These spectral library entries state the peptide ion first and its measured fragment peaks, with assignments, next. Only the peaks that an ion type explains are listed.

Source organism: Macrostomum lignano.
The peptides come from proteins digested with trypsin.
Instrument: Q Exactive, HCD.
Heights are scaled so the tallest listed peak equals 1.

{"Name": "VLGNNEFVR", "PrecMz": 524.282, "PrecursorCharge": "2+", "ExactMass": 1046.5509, "mz_values": [102.055, 120.081, 158.092, 175.119, 185.165, 213.160, 274.187, 367.197, 421.255, 550.297, 664.338, 778.384, 818.377, 835.405, 948.488], "intensity_values": [0.09, 0.16, 0.05, 0.34, 0.76, 0.17, 0.06, 0.05, 0.11, 0.05, 0.08, 0.12, 0.11, 1.00, 0.21], "label": ["imm(E)", "imm(F)", "y1-17", "y1", "a2", "b2", "y2", "b4-17", "y3", "y4", "y5", "y6", "y7-17", "y7", "y8"]}
P(correct): 99%

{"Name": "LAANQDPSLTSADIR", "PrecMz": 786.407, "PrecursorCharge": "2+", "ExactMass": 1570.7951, "mz_values": [101.072, 157.134, 158.093, 175.119, 183.113, 185.129, 186.087, 201.123, 243.109, 244.093, 256.166, 257.124, 288.203, 314.146, 358.136, 370.209, 403.230, 429.173, 480.259, 481.241, 498.266, 561.300, 596.267, 613.296, 662.347, 775.432, 862.464, 941.509, 959.517, 1074.545, 1185.567, 1202.607, 1387.682], "intensity_values": [0.05, 0.14, 0.03, 0.17, 0.03, 0.28, 0.08, 0.03, 0.09, 0.08, 0.06, 0.04, 0.54, 0.04, 0.09, 0.07, 0.03, 0.08, 0.03, 0.03, 0.03, 0.08, 0.03, 0.05, 0.13, 0.04, 0.07, 0.04, 1.00, 0.19, 0.04, 0.05, 0.03], "label": ["imm(Q)", "a2", "y1-17", "y1", "int(SL-18)", "b2", "int(AN)", "int(SL)", "int(NQ)", "int(QD)", "b3", "int(AAN)", "y2", "int(ANQ)", "int(NQD)", "b4", "y3", "int(ANQD)", "y9^2", "b5-17", "b5", "y5", "b6-17", "b6", "y6", "y7", "y8", "y9-18", "y9", "y10", "y11-17", "y11", "y13"]}
P(correct): 99%

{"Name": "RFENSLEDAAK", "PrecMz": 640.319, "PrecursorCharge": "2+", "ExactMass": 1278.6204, "mz_values": [102.056, 120.081, 129.103, 130.087, 147.113, 200.140, 201.123, 216.098, 218.150, 227.066, 244.093, 245.077, 289.187, 365.187, 404.214, 433.219, 438.715, 547.265, 631.313, 631.805, 634.294, 747.380, 876.422, 974.428, 991.456, 1062.486, 1105.529, 1133.522], "intensity_values": [0.15, 0.11, 1.00, 0.56, 0.88, 0.14, 0.11, 0.11, 0.47, 0.07, 0.17, 0.12, 0.31, 0.07, 0.15, 0.11, 0.09, 0.08, 0.09, 0.15, 0.24, 0.26, 0.21, 0.11, 0.89, 0.27, 0.26, 0.24], "label": ["imm(E)", "imm(F)", "y1-18", "y1-17", "y1", "y2-18", "y2-17", "int(EN-28)", "y2", "int(ED-18)", "int(EN)", "int(ED)", "y3", "b6-18^2", "y4", "b3", "b7^2", "b4", "precursor-18^2", "precursor-17^2", "b5", "b6", "b7", "b8-17", "b8", "b9", "a10", "b10"]}
P(correct): 99%

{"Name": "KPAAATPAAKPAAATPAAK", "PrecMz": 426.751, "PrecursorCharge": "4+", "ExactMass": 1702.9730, "mz_values": [115.087, 129.103, 130.086, 141.102, 143.082, 147.113, 169.097, 193.624, 200.140, 201.124, 218.150, 226.155, 240.135, 271.177, 279.183, 289.187, 297.192, 311.172, 368.230, 386.240, 388.896, 399.230, 411.273, 412.220, 439.267, 487.288, 496.289, 522.309, 534.312, 540.315, 558.326, 582.842, 629.362, 700.399, 779.442, 797.453], "intensity_values": [0.08, 1.00, 0.13, 0.25, 0.04, 0.19, 0.52, 0.10, 0.24, 0.06, 0.18, 0.08, 0.54, 0.04, 0.06, 0.09, 0.09, 0.23, 0.31, 0.48, 0.10, 0.09, 0.05, 0.09, 0.62, 0.06, 0.05, 0.07, 0.04, 0.23, 0.08, 0.11, 0.07, 0.04, 0.14, 0.40], "label": ["int(AA-28)", "y1-18", "y1-17", "int(PA-28)", "int(AA)", "y1", "int(PA)", "y4^2", "y2-18", "y2-17", "y2", "b2", "int(PAA)", "y3-18", "b3-18", "y3", "b3", "int(PAAA)", "b4", "y4", "y13^3", "y9^2", "a5", "int(PAAAT)", "b5", "y5", "b17^3", "b6-18", "y12^2", "b6", "y6", "y13^2", "y7", "y8", "b9", "y9"]}
P(correct): 99%